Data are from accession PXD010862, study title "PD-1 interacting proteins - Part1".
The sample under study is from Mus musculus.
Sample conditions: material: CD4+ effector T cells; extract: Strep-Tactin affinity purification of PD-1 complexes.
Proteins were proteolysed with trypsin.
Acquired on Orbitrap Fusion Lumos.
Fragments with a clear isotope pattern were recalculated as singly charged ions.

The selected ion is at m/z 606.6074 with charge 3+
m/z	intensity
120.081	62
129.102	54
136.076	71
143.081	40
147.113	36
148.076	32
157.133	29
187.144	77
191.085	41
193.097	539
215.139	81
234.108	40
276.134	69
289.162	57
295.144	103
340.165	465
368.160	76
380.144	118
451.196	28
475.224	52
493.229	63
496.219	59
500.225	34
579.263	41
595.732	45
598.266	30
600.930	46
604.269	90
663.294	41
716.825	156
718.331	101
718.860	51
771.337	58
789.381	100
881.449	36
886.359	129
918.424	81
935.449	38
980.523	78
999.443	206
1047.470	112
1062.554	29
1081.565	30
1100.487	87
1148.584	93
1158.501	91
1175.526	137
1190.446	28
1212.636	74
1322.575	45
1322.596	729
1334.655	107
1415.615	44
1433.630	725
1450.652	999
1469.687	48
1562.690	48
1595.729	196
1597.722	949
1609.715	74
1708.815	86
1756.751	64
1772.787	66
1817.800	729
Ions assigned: y2 +NR = 289.162, y4 +GE = 475.224, y5 +E = 604.269, y7 +GK = 789.381, y8 +E = 918.424, y9 +E = 1047.470, y10 +Q = 1175.526, y11 +F = 1322.596, y12 +Q = 1450.652, y13 +F = 1597.722, b2 +[+57.0215]-YF = 368.160, b3 +Q = 496.219, y10-NH3 = 1158.501, y10-H2O++ = 579.263, y12-NH3 = 1433.630, y12-H2O++ = 716.825, b10-H2O++ = 663.294, a1 = 193.097, a2 = 340.165, parent-NH3+++ = 600.930, parent = 1817.800, internal FQ = 276.134, immonium F = 120.081, immonium Y = 136.076
Leading candidate: [+57.0215]-YFQFQEEGKEGENR
Confidence in the match: 0.80
Competing matches: none